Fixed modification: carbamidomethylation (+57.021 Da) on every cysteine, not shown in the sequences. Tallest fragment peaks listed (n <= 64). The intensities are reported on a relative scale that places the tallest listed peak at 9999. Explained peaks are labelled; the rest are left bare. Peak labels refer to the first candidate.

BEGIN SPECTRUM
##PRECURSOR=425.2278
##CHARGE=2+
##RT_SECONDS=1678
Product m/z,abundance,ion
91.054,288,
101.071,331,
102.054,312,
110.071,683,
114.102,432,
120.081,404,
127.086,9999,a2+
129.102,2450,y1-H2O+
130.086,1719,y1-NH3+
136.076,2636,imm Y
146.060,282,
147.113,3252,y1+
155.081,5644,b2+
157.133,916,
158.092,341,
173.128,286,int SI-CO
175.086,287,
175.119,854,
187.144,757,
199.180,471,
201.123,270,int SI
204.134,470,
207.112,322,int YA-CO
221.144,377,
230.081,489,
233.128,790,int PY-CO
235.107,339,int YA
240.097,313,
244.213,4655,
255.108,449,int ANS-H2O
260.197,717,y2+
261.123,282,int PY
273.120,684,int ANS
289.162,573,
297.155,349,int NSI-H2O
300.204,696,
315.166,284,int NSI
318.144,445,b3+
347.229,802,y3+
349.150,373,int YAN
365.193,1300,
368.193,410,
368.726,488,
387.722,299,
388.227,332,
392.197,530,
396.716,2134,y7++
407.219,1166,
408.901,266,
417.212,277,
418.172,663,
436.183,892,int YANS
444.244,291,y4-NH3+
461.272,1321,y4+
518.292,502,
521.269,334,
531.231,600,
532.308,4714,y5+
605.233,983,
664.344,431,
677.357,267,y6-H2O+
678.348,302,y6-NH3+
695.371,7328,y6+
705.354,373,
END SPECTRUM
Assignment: GPYANSIK, confident
Modifications: none
Theoretical neutral mass: 848.4392 Da
Mass error: +2.2 ppm
Intensity explained: 68%
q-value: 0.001
Precursor neutral mass: 848.441 Da

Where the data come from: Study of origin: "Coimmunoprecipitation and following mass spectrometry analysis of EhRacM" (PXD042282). The specimen is from Entamoeba histolytica HM-1:IMSS. Sample details: strain: HM-1:IMSS; material: trophozoites; genotype: empty vector (pEhEx-HA mock); treatment: DSP crosslinking; medium: BIS medium; extract: anti-HA co-immunoprecipitation eluate. The digest was prepared with trypsin. Acquired on Orbitrap Fusion Lumos.